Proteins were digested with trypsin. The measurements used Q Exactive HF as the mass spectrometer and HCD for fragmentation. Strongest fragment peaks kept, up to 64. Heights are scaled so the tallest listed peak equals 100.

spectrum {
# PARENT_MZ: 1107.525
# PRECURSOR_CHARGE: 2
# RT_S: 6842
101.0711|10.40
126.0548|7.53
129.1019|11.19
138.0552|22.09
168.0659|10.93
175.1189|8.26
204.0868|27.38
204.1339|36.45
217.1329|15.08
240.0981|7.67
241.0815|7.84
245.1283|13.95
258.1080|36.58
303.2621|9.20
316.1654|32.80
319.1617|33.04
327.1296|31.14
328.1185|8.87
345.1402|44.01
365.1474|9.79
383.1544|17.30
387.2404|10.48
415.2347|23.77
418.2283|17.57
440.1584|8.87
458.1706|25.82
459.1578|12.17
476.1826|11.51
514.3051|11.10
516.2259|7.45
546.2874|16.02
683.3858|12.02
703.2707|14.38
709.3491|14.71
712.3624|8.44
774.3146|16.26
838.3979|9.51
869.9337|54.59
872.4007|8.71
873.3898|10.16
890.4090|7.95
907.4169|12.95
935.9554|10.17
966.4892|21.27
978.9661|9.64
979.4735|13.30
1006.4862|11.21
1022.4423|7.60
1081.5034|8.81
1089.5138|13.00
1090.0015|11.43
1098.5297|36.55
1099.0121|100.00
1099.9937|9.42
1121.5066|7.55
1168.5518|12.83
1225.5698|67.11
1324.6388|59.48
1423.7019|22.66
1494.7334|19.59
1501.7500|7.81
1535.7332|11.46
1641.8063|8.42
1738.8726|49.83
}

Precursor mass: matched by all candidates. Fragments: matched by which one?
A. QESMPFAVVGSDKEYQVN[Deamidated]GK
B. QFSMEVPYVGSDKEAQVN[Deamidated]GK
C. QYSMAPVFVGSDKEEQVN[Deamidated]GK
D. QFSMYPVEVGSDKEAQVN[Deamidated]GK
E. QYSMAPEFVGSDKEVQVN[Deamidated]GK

QESMPFAVVGSDKEYQVN[Deamidated]GK (A). The b and y ion matches total 22 for A, 6 for B, 4 for C, 6 for D and 4 for E.

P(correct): 0.99
Interpreted peaks: 101.07 (a_1+); 129.10 (y_1-H2O+); 204.13 (y_2+); 217.13 (internal PF-CO); 240.10 (b_2-H2O+); 241.08 (b_2-NH3+); 245.13 (internal PF); 258.11 (b_2+); 316.17 (internal PFA); 319.16 (y_3+); 327.13 (b_3-H2O+); 328.12 (b_3-NH3+); 345.14 (b_3+); 415.23 (internal PFAV); 418.23 (y_4+); 458.17 (b_4-H2O+); 459.16 (b_4-NH3+); 476.18 (b_4+); 514.31 (internal PFAVV); 546.29 (y_5+); 703.27 (b_6-NH3+); 709.35 (y_6+); 712.36 (y_13++); 774.31 (b_7-NH3+); 838.40 (y_7+); 869.93 (y_16++); 872.40 (b_8-H2O+); 873.39 (b_8-NH3+); 890.41 (b_8+); 966.49 (y_8+); 978.97 (y_18++); 979.47 (y_18++ isotope); 1081.50 (y_9+); 1098.53 (parent-H2O++); 1099.01 (parent-NH3++); 1168.55 (y_10+); 1225.57 (y_11+); 1324.64 (y_12+); 1423.70 (y_13+); 1494.73 (y_14+); 1641.81 (y_15+); 1738.87 (y_16+)